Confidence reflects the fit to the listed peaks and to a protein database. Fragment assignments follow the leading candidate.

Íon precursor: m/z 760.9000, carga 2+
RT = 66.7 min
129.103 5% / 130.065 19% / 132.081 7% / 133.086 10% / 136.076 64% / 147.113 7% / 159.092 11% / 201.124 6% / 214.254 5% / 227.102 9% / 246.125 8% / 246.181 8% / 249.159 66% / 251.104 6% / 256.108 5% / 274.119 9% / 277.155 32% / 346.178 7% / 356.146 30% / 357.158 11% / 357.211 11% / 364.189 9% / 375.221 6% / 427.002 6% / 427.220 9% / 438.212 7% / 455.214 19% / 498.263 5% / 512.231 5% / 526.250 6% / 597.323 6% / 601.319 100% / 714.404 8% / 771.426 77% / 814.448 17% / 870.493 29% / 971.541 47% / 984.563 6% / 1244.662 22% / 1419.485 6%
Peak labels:
ion	m/z
y5	601.32
y7	771.43
a2	249.16
imm(Y)	136.08
y9	971.54
b2	277.16
PEE internal	356.15
y8	870.49
y11	1244.66
PEEV internal	455.21
imm(W)	159.09
y3-H2O	357.21
PE internal	227.10
b3	364.19
SW internal	274.12
y2	246.18
SW-CO internal	246.13
y6	714.40
y1	147.11
b3-H2O	346.18
YS internal	251.10
TV internal	201.12
y3	375.22
SW-H2O internal	256.11
y1-H2O	129.10
Matches: {"LYSWTVGLPEEVK": "99%"}
Formula: C72H109N15O21 | Precursor mass error: -4.5 ppm | Protein match: ADP-ribosylation factor-binding protein GGA1 (GGA1, Q9UJY5) | Protein positions: 119-131 | Organism: Homo sapiens | Observed mass: 1519.785 Da | Residues the ladder does not order: L1-Y2, P9-E10

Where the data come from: The origin of the sample is Homo sapiens. The technique used to fragment the peptides was HCD.